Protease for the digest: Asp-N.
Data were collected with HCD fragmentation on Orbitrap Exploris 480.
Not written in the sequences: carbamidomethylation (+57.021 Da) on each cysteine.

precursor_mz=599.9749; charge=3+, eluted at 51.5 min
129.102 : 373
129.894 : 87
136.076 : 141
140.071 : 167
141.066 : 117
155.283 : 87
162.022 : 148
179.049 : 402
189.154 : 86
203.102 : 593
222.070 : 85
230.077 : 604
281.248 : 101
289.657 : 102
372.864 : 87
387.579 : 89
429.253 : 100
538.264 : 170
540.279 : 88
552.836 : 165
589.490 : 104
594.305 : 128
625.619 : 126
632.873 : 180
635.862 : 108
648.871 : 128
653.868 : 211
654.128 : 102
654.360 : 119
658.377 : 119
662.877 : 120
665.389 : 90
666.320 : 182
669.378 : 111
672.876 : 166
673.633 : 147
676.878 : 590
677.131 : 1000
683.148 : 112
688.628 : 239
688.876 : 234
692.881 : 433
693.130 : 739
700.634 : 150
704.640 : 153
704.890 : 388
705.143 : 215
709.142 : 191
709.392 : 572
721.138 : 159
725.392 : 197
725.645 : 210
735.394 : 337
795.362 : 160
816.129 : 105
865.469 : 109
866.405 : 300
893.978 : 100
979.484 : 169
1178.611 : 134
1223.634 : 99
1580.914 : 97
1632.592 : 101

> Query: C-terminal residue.
Y, tyrosine.

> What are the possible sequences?
DNVYKAKLAEQAERY
Confidence in the match: 0.99

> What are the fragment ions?
  136.076 Imm-Y
  230.077 b2
  538.264 y4
  594.305 parent-17(3+)
  653.868 y11(2+)
  666.320 y5
  735.394 y12(2+)
  795.362 y6
  866.405 y7
  979.484 y8
  1178.611 y10

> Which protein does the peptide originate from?
14-3-3 protein epsilon (LOC113503197, A0A7E5WJF7), residues 6 to 20.

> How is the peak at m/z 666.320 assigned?
The signal at m/z 666.320 is annotated y5: the last 5 residues (QAERY), charge 1+.

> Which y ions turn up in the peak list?
y4, y5, y6, y7, y8, y10, y11 and y12.